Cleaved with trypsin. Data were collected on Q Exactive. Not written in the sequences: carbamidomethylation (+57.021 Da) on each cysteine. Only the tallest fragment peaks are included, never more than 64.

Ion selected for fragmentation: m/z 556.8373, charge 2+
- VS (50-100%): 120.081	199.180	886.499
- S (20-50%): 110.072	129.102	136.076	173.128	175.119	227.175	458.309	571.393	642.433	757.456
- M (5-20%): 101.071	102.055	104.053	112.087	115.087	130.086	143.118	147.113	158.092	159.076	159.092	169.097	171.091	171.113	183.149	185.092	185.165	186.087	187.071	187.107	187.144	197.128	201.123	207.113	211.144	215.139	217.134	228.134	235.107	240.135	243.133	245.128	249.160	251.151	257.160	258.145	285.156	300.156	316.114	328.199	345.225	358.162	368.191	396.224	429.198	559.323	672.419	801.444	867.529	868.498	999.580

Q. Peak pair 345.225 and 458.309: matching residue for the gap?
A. Here the gap is 113.084, a match for leucine or isoleucine (L/I) with its residue mass of 113.084.

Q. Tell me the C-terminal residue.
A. That is arginine (R).

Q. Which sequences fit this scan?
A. LLEDALIAVR (high, 99%)

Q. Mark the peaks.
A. 199.180 (a2), 886.499 (y8), 175.119 (y1), 642.433 (y6), 757.456 (y7), 227.175 (b2), 458.309 (y4), 571.393 (y5), 345.225 (y3), 215.139 (internal LE-CO), 999.580 (y9), 158.092 (y1-NH3), 243.133 (internal LE), 171.113 (internal AV), 429.198 (internal LEDA), 316.114 (internal EDA), 300.156 (internal DAL), 159.076 (internal DA-CO), 143.118 (internal AV-CO), 187.071 (internal DA), 112.087 (Imm-R-NH3), 257.160 (y2-NH3), 358.162 (internal LED), 328.199 (y3-NH3), 102.055 (Imm-E)

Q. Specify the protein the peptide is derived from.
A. Vacuolar protein sorting-associated protein 35 (NCU06284, Q7SAE6), residues 13 to 22.

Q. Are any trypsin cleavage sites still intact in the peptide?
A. Missed sites: 0.

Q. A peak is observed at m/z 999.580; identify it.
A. The peak at m/z 999.580 is the ion y9, which here means the last 9 residues (LEDALIAVR), charge 1+.